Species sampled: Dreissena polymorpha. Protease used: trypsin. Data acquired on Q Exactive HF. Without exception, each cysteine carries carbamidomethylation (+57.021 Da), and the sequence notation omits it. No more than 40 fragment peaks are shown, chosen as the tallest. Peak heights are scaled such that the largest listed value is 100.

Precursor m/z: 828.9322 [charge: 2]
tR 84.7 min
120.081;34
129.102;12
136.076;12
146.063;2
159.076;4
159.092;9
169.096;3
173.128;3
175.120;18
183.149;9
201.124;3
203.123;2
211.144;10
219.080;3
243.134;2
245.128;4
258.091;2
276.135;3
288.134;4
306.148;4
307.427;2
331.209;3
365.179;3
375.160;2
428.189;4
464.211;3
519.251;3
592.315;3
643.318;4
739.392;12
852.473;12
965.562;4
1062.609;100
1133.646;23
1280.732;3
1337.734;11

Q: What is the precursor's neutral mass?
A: Taking the proton mass 1.00728 off the m/z and then multiplying by 2 gives 1655.850 Da.

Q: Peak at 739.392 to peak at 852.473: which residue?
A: The residue matching the gap of 113.081 is leucine or isoleucine (L/I), residue mass 113.084.

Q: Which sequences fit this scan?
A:
- MSTGFAPIIFNFGVR, probability 0.99

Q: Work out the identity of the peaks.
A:
120.081	immonium F
159.076	int TG
169.096	int AP
175.120	y1+
183.149	int PI-CO
211.144	int PI
219.080	b2+
276.135	int GFA
288.134	int TGF-H2O
306.148	int TGF
331.209	y3+
592.315	y5+
739.392	y6+
852.473	y7+
965.562	y8+
1062.609	y9+
1133.646	y10+
1280.732	y11+
1337.734	y12+

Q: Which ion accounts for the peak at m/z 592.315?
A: At m/z 592.315: y5+, corresponding to the last 5 residues (NFGVR), charge 1+.

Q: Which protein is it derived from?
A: Methyltransferase domain-containing protein (DPMN_110620, A0A9D4QN96), residues 92 to 106.

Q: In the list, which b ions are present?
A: b2.